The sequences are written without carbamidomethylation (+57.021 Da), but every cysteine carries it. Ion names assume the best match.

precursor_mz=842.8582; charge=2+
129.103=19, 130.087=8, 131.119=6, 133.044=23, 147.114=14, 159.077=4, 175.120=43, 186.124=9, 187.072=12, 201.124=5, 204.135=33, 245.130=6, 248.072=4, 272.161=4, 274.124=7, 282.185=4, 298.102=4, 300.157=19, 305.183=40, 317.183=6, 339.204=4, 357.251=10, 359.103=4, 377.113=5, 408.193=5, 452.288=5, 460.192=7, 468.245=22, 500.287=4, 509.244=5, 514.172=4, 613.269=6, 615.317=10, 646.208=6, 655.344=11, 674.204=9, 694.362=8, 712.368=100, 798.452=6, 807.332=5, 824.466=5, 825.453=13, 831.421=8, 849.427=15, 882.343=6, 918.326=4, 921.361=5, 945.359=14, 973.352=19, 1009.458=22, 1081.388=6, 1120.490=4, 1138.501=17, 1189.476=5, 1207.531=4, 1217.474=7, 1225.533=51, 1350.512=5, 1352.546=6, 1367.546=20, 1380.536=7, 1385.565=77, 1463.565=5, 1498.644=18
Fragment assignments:
147.114 y1+
204.135 y2+
305.183 y3+
468.245 y4+
615.317 y5+
712.368 y6+
849.427 y7+
1009.458 y8+
1138.501 y9+
1225.533 y10+
613.269 y10++
1385.565 y11+
1498.644 y12+
807.332 y13++
187.072 b2+
300.157 b3+
460.192 b4+
973.352 b8+
1217.474 b10+
1380.536 b11+
129.103 y1-H2O+
130.087 y1-NH3+
186.124 y2-H2O+
694.362 y6-H2O+
831.421 y7-H2O+
1120.490 y9-H2O+
1207.531 y10-H2O+
1367.546 y11-H2O+
1463.565 b12-H2O+
159.077 a2+
272.161 a3+
945.359 a8+
1189.476 a10+
1352.546 a11+
245.130 int PF
248.072 int CS
274.124 int IC
359.103 int CSE-H2O
377.113 int CSE
408.193 int PFY
509.244 int PFYT
514.172 int SECH
133.044 imm. C(cam)
Proposed sequence: ADICSECHPFYTGK (confident, 99%)
Mods: only the fixed ones; Theoretical neutral mass: 1683.7021 Da; Mass error: -0.2 ppm; Matched intensity: 80%; Bonds covered: 13 of 13; From protein: Large ribosomal subunit protein bL31 (rpmE1, A0ABY3Z3E3); Neutral mass: 1683.702 Da; Order taken from the database: none

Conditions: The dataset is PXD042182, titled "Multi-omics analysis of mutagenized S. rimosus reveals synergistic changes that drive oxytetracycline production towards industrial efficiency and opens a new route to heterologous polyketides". This one is from Streptomyces rimosus subsp. rimosus. Experimental condition: material: cells. Digestion protease: trypsin. For these measurements the instrument was Q Exactive HF. Peaks come from MaxQuant's processed lists, in which most multiply charged fragments are given as 1+.